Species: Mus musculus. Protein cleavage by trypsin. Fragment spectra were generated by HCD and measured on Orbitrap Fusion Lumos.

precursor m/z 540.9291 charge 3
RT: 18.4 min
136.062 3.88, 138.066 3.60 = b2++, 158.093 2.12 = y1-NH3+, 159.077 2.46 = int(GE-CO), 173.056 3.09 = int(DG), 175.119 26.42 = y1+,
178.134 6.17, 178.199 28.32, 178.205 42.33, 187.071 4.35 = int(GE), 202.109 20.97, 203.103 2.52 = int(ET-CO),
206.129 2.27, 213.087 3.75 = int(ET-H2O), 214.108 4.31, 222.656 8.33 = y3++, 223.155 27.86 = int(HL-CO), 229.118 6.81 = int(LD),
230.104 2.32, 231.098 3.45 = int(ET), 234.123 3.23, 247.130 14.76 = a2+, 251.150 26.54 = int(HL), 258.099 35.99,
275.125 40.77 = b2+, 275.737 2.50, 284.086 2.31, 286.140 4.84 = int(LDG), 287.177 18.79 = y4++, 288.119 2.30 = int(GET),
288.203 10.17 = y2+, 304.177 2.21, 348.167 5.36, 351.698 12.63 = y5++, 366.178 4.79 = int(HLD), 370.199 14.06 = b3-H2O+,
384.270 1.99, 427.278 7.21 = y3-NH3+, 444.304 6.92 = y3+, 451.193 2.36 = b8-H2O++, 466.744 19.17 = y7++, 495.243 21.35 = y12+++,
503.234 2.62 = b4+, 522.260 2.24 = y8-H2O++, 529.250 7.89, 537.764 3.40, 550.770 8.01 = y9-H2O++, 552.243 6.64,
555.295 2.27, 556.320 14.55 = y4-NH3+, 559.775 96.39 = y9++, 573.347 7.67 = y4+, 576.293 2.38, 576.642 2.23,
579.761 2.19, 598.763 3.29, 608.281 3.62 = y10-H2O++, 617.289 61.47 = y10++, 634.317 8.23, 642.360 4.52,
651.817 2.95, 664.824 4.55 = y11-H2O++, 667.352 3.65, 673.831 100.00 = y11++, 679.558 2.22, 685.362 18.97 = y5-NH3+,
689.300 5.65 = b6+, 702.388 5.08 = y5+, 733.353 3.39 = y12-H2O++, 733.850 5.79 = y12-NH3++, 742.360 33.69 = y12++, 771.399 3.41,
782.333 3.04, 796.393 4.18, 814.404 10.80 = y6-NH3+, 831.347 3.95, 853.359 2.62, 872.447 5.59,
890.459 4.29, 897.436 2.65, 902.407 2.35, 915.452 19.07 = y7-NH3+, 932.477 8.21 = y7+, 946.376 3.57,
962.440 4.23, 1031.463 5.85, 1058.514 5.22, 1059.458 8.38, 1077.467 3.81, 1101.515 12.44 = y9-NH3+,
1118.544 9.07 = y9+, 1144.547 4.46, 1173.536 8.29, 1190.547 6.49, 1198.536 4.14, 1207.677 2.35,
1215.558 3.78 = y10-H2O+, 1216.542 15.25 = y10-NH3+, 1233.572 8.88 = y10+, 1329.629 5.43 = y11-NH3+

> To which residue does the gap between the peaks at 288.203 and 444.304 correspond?
Subtraction gives 156.101, which matches the residue mass of arginine (R) (156.101).

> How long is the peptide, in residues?
13 residues long.

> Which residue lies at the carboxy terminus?
Arginine, i.e. R.

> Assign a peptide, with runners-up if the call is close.
HHLDGETEEERIR
Confidence in the match: almost certain